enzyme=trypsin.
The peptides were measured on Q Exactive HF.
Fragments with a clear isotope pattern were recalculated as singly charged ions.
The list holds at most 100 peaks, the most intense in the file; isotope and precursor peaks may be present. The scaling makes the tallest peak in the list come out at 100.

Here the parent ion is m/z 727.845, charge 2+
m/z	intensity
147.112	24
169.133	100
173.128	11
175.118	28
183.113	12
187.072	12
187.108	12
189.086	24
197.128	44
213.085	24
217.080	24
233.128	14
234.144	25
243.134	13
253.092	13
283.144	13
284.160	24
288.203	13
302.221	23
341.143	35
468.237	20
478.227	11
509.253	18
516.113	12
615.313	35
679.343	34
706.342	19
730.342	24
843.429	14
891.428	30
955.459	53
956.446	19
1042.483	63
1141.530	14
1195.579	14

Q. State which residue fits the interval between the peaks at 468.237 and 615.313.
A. Taking the difference yields 147.076, in agreement with phenylalanine (F), residue mass 147.068.

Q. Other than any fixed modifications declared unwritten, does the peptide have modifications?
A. No, none to report.

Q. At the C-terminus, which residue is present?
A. Lysine, written K.

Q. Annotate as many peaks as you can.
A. 147.112 [y1] | 234.144 [y2] | 468.237 [y4] | 615.313 [y5] | 730.342 [y6] | 955.459 [y8] | 478.227 [y8^2] | 1042.483 [y9] | 1141.530 [y10] | 217.080 [b2] | 189.086 [a2] | 284.160 [int PVS] | 341.143 [int PQD]

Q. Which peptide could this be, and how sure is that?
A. SEPVSPQDFSFSK
Estimated confidence: very strong